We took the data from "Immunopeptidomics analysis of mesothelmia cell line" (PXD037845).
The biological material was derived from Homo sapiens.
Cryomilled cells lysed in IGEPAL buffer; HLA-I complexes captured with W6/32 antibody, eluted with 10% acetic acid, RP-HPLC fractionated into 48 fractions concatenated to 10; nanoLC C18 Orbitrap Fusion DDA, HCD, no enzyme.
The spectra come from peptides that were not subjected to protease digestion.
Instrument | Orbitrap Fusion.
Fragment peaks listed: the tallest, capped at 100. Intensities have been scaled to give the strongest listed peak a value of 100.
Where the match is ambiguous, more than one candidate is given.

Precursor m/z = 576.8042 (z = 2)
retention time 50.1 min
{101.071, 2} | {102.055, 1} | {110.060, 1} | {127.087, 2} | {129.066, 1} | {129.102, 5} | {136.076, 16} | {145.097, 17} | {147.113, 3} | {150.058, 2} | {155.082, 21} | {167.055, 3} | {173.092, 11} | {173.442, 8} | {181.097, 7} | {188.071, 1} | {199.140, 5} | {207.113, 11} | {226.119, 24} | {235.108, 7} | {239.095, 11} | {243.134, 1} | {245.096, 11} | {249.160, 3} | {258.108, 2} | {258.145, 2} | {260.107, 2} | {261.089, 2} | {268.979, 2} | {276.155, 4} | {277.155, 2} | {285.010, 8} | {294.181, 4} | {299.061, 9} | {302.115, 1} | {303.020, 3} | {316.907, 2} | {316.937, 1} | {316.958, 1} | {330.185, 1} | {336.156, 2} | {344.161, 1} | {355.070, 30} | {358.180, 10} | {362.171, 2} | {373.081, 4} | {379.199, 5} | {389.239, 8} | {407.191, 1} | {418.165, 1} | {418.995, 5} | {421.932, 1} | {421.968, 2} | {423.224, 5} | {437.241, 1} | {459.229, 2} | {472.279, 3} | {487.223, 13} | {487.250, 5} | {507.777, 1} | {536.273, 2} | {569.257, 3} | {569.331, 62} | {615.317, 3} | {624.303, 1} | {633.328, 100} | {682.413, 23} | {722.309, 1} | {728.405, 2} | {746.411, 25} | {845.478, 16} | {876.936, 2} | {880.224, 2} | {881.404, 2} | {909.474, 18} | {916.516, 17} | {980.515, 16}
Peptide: ATAYLPM[Oxidation]LEK
Match confidence: 0.99
Formula: C52H85N11O16S; Backbone bonds with an ion: 8 of 9; Protein match: Class E basic helix-loop-helix protein 40 (BHLHE40, O14503); Taxon: Homo sapiens; Residues whose order the peaks leave open: A1-T2
Annotation: 102.055 immonium E | 129.102 y1-H2O | 136.076 immonium Y | 145.097 a2 | 147.113 y1 | 155.082 b2-H2O | 173.092 b2 | 207.113 int(AY-CO) | 226.119 b3-H2O | 235.108 int(AY) | 243.134 int(LE) | 245.096 int(PM[Oxidation]) | 249.160 int(YL-CO) | 258.145 y2-H2O | 276.155 y2 | 277.155 int(YL) | 336.156 int(TAY) | 358.180 int(LPM[Oxidation]) | 379.199 a4 | 389.239 y3 | 407.191 b4 | 472.279 y4-CH4SO | 487.223 int(PM[Oxidation]LE) | 536.273 y4 | 569.331 y5-CH4SO | 615.317 y5-H2O | 633.328 y5 | 682.413 y6-CH4SO | 728.405 y6-H2O | 746.411 y6 | 845.478 y7-CH4SO | 909.474 y7 | 916.516 y8-CH4SO | 980.515 y8